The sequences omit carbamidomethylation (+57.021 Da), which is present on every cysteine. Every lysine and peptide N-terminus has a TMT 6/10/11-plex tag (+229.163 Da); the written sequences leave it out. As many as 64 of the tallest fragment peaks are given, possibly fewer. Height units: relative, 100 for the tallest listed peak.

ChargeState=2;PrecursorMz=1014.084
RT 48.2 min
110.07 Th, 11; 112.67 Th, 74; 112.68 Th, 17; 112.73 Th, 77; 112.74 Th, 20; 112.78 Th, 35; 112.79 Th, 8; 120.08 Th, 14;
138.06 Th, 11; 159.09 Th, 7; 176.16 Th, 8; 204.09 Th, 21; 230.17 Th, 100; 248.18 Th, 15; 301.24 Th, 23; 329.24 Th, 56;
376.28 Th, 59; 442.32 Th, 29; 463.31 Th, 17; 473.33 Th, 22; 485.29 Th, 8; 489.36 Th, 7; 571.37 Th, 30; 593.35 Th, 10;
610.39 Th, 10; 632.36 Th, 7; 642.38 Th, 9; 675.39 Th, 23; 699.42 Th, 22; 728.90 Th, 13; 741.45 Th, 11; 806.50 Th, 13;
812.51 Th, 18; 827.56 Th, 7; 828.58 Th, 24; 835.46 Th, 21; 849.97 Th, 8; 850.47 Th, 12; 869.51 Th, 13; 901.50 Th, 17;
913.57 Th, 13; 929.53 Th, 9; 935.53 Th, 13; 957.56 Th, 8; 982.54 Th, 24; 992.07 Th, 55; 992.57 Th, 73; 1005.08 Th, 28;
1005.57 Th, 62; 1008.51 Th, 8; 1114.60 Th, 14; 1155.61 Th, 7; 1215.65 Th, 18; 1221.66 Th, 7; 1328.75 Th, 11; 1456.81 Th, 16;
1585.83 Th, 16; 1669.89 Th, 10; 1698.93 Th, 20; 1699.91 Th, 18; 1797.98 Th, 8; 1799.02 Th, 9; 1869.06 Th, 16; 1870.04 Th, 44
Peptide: unidentified
Observed mass: 2026.153 Da

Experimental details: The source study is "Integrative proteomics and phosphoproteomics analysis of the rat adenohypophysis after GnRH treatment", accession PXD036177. This one is from Rattus norvegicus. Sample conditions: material: adenohypophysis; multiplexed conditions: negative control and GnRH (gonadorelin) treated. The protease here was trypsin. Acquired on Q Exactive HF with HCD.